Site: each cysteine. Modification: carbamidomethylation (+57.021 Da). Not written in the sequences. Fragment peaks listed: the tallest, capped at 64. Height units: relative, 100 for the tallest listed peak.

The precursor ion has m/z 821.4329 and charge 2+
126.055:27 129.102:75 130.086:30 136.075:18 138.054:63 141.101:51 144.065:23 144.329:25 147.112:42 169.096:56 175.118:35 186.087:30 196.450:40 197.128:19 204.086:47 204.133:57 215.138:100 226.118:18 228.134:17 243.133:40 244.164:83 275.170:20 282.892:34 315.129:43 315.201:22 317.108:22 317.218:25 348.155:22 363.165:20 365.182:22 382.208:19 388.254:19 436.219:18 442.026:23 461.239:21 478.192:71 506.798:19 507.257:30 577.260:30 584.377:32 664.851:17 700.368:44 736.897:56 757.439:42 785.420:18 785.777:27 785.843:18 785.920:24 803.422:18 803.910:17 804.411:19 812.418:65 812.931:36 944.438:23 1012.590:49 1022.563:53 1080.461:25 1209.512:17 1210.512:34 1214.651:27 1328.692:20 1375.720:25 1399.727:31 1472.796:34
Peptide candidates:
1) EIANSDGTRPVGQLGK 0.99
PTMs: none; Elemental formula: C68H116N22O25; Calculated mass: 1640.8482 Da; Precursor mass error: +1.9 ppm; Matched intensity: 33%; Cleavages seen: 8 of 15; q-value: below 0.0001; Protein's organism: Sparus aurata; Neutral mass: 1640.851 Da; Order not fixed by the main ion series: E1-I2, S5-D6, G7-R9, P10-Q13
Ion assignments:
- 215.138: a2
- 129.102: y1-H2O
- 812.418: precursor-H2O²⁺
- 204.133: y2
- 1012.590: y10
- 700.368: y14²⁺
- 147.112: y1
- 243.133: b2
- 1399.727: y14
- 130.086: y1-NH3
- 1214.651: y12
- 317.218: y3
- 944.438: b9
- 317.108: int. NSD
- 1328.692: y13
- 506.798: y10²⁺
- 382.208: int. PVGQ
- 664.851: y13²⁺

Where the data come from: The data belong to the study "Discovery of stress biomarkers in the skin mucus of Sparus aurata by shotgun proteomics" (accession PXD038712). Sample organism: Sparus aurata. The proteins were cleaved with trypsin. The experiment used Q Exactive as its mass spectrometer.